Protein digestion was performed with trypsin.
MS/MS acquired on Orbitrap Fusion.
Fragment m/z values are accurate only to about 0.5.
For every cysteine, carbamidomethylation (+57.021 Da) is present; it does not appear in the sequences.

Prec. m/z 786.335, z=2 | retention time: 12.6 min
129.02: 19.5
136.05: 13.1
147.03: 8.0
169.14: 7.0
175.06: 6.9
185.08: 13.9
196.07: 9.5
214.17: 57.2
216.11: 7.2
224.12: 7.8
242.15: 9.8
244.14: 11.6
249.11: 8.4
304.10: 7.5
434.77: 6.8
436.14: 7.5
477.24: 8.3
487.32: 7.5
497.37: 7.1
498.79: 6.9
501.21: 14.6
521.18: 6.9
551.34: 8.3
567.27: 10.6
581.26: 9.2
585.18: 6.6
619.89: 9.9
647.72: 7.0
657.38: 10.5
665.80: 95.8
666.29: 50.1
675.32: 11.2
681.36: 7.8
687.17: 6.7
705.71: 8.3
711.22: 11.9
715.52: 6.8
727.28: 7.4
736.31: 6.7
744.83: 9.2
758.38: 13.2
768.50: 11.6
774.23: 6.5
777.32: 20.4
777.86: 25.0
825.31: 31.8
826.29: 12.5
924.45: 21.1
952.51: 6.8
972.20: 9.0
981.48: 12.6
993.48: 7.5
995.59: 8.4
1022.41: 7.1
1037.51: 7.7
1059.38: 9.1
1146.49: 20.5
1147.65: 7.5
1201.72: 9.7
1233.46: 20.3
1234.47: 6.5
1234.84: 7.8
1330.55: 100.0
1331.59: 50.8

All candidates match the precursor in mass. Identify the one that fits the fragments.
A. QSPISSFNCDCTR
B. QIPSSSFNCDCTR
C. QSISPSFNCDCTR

Best fit: B
The number of matched b and y ions is 9 for A, 12 for B and 8 for C.

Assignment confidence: 99%
Identified fragments:
  175.06 y1
  214.17 a2
  224.12 b2-H2O
  242.15 b2
  436.14 y3
  521.18 y8-H2O++
  551.34 y4
  665.80 y11++
  711.22 y5
  777.32 precursor-H2O++
  825.31 y6
  826.29 y6 13C
  993.48 a9
  1059.38 y8
  1146.49 y9
  1147.65 y9 13C
  1233.46 y10
  1234.47 y10 13C
  1330.55 y11
  1331.59 y11 13C